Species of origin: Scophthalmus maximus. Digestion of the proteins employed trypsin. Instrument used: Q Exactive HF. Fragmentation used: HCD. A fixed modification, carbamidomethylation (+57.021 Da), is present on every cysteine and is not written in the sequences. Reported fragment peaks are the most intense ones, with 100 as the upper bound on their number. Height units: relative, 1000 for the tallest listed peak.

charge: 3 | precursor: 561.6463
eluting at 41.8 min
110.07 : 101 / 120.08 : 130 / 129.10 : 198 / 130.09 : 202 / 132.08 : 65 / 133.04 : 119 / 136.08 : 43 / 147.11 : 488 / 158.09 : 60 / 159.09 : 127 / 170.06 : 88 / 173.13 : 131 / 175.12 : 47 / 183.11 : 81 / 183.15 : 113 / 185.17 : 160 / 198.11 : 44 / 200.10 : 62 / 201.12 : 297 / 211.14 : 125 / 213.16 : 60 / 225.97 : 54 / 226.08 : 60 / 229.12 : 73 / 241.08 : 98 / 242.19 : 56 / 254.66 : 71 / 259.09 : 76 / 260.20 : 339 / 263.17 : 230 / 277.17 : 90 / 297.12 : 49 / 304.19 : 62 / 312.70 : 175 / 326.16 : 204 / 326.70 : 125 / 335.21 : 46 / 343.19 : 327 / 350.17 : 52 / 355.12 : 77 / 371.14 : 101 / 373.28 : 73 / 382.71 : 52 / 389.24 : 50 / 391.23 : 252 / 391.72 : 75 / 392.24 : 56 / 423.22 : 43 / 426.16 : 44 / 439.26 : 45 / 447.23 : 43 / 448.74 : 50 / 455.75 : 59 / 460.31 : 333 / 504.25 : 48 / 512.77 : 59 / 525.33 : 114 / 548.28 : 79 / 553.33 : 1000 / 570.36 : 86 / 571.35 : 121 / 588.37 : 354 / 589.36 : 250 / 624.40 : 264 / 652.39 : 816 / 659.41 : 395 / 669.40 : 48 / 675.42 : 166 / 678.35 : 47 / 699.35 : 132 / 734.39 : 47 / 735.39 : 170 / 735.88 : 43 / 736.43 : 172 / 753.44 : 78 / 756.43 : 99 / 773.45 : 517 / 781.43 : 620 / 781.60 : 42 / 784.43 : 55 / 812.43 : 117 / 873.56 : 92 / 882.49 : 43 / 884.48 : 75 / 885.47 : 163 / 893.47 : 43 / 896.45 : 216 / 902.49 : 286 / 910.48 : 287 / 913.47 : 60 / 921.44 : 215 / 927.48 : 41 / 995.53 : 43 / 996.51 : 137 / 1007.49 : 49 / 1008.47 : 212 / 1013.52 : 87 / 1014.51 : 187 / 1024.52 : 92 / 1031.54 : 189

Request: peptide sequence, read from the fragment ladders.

The neutral mass calculated from the precursor m/z 561.6463 and charge 3+ is 1681.917 Da.

y ions: C-terminus first, starting mass water plus a proton (19.018):
y1 147.11: +128.09 = K
y2 260.20: +113.09 = L/I
y3 373.28: +113.08 = L/I
y4 460.31: +87.03 = S
y5 588.37: +128.06 = Q
y6 659.41: +71.04 = A
y7 773.45: +114.04 = N
y8 902.49: +129.04 = E
y9 1031.54: +129.05 = E
Last y -> MH+ (whole peptide): 651.38 = an unresolved gap

b ions in order from the N-terminus, measured from a proton (1.007):
b2 343.19: +342.18 = a gap that could be R + W
b4 553.33: +210.14 = a gap that could be L/I + P
b5 652.39: +99.06 = V
b6 781.43: +129.04 = E
b7 910.48: +129.05 = E
b8 1024.52: +114.04 = N

Reading, N- to C-terminus: [342.18][210.14]VEENAQSLLK (unresolved stretches are given as masses). Any L could be I.

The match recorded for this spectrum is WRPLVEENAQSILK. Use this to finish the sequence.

342.18: WR, 342.180 by calculation
210.14: PL, 210.137 by calculation
Peptide mass: 1681.915 Da (calculated).

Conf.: 99%
Fragment annotation: {"y1-H2O": 129.10, "y1-NH3": 130.09, "y1": 147.11, "immonium W": 159.09, "int. SI-CO": 173.13, "int. SI-H2O": 183.11, "int. PL-CO": 183.15, "int. LV-CO": 185.17, "int. AQ": 200.10, "int. SI": 201.12, "int. PL": 211.14, "int. LV": 213.16, "int. VE": 229.12, "int. EE-H2O": 241.08, "y2-H2O": 242.19, "int. EE": 259.09, "y2": 260.20, "b4²⁺": 277.17, "b2-NH3": 326.16, "b5²⁺": 326.70, "b2": 343.19, "y3": 373.28, "b6-NH3²⁺": 382.71, "b6²⁺": 391.23, "b3-NH3": 423.22, "b7-NH3²⁺": 447.23, "b7²⁺": 455.75, "y4": 460.31, "b8-NH3²⁺": 504.25, "b8²⁺": 512.77, "a4": 525.33, "b9²⁺": 548.28, "b4": 553.33, "y5-H2O": 570.36, "y5-NH3": 571.35, "y5": 588.37, "a5": 624.40, "b5": 652.39, "y6": 659.41, "a6": 753.44, "y7-NH3": 756.43, "y7": 773.45, "b6": 781.43, "a7": 882.49, "y8-H2O": 884.48, "y8-NH3": 885.47, "y8": 902.49, "b7": 910.48, "b8-NH3": 1007.49, "y9-H2O": 1013.52, "y9-NH3": 1014.51, "b8": 1024.52, "y9": 1031.54}